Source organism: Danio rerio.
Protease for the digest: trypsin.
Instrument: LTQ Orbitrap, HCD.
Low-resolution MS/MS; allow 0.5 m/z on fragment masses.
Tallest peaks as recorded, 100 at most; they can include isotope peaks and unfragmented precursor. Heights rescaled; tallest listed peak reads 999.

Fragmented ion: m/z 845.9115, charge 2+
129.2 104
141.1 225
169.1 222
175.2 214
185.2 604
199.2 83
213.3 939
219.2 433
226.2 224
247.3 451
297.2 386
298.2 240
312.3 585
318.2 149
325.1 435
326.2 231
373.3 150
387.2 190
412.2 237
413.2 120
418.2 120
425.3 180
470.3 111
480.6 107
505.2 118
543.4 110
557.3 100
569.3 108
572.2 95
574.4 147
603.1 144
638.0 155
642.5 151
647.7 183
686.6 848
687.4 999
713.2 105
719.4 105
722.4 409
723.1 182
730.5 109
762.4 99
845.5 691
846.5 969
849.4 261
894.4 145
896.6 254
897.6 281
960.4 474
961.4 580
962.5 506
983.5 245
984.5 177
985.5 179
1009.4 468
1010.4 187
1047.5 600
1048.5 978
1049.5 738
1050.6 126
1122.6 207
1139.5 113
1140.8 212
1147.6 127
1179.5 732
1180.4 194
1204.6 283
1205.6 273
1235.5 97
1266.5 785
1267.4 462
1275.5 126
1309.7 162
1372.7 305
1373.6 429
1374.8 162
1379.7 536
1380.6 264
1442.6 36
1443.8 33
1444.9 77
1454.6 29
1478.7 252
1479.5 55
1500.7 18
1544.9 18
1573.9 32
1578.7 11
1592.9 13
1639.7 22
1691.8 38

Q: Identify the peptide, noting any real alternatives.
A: VIVLSGLC(+57.02)SNDC(+57.02)PEK
Assignment confidence: 0.99

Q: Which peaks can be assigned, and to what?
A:
  373.3 y3
  762.4 y6
  849.4 y7
  1009.4 y8
  505.2 y8(2+)
  1122.6 y9
  1179.5 y10
  1266.5 y11
  1379.7 y12
  1478.7 y13
  213.3 b2
  312.3 b3
  425.3 b4
  569.3 b6
  1544.9 b14
  129.2 y1-H2O
  1573.9 y14-H2O
  185.2 a2
  1010.4 y8+i
  1180.4 y10+i
  1267.4 y11+i
  1380.6 y12+i
  1479.5 y13+i

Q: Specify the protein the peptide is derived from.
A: T-cell immunomodulatory protein (itfg1, A0AC58G5G6), residues 429 to 443.

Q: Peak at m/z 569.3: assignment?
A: That's b6 at m/z 569.3, in other words the first 6 residues (VIVLSG), charge 1+.